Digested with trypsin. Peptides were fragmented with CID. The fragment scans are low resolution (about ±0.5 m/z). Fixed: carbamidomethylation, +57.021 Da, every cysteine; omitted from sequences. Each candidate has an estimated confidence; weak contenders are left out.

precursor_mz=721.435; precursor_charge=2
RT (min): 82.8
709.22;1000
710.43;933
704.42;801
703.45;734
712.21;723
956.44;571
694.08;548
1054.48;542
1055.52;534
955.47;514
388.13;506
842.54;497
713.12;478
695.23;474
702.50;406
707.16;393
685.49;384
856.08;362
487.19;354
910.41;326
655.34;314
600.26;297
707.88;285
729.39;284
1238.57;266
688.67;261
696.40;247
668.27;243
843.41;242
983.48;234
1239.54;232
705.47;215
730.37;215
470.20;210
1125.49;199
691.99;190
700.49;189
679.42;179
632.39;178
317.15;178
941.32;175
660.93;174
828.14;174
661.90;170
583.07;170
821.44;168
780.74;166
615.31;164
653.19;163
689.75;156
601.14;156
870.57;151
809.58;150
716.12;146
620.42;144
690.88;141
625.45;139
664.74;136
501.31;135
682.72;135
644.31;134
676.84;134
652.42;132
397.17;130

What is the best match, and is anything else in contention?
  TSAQVILDLIALGK	confident, 99%

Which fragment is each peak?
mz,ion
317.15,y3
388.13,y4
501.31,y5
729.39,y7
842.54,y8
955.47,y9
487.19,b5
600.26,b6
941.32,b9
1125.49,b11
1238.57,b12
470.20,b5-NH3
1054.48,y10 or b10
712.21,prec-H2O 2+
601.14,b6 M+1
843.41,y8 M+1
1239.54,b12 M+1

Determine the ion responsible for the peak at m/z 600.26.
m/z: 600.26 | Ion: b6 | Description: the first 6 residues (TSAQVI), charge 1+